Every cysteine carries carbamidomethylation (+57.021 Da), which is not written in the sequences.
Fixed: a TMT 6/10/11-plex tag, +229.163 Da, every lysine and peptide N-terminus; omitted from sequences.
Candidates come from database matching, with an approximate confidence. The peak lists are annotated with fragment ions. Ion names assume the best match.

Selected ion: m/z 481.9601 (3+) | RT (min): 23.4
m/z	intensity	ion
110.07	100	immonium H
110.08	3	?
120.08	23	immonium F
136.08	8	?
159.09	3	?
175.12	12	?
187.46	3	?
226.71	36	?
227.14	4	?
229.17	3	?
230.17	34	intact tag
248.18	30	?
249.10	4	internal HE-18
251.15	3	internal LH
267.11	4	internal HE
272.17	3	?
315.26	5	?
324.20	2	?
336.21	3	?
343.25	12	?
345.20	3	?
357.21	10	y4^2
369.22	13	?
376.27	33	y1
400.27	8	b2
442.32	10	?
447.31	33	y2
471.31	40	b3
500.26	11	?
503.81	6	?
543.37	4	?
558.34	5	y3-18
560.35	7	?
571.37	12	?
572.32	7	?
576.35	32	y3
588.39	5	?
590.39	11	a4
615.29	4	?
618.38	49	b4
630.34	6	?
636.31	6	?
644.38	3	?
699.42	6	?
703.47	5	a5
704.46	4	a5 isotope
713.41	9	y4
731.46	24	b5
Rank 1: GLAFLHEAK (99%)
Mass error: -4.6 ppm; Backbone bonds with an ion: 7 of 8; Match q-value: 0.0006; Residues the ladder does not order: G1-L2

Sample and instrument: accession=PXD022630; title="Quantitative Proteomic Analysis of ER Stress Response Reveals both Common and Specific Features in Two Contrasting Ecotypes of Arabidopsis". Organism(s): Arabidopsis thaliana. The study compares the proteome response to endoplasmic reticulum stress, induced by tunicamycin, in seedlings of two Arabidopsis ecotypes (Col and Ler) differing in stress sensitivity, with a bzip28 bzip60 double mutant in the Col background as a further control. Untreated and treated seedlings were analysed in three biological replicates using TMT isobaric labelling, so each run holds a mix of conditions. Digested with trypsin. Instrument: Q Exactive; fragmentation: HCD.